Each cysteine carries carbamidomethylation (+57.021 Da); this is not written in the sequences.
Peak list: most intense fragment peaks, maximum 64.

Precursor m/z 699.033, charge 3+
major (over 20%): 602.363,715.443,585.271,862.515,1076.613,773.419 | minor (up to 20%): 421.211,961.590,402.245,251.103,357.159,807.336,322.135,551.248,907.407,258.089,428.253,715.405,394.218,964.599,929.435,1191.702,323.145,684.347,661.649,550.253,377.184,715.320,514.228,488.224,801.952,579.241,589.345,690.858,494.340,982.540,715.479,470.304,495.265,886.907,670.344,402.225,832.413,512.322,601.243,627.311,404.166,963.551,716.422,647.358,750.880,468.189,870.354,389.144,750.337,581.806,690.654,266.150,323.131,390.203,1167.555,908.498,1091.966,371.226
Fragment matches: 402.245 is y3 +NIR; 602.363 is y5 +SL; 715.443 is y6 +L; 862.515 is y7 +F; 961.590 is y8 +V; 1076.613 is y9 +D; 773.419 is y13(2+); 251.103 is b2 +SY; 322.135 is b3 +A; 421.211 is b4 +V; 550.253 is b5 +E; 807.336 is b7 +PC; 258.089 is internal-PC; 357.159 is internal-PCV; 428.253 is internal-LSLN; 585.271 is internal-PCVLD
Candidate peptides:
1. SYAVEPCVLDVFLSLNIR 65%
2. SYAVEPCVLDVFISLNIR 35%
Neutral mass: 2094.077 Da

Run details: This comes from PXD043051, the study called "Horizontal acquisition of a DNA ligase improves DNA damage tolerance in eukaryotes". Sample organism: Adineta vaga. Conditions of this sample: material: whole animal soluble protein extract. Protease for the digest: trypsin. Note that the instrument was timsTOF Pro.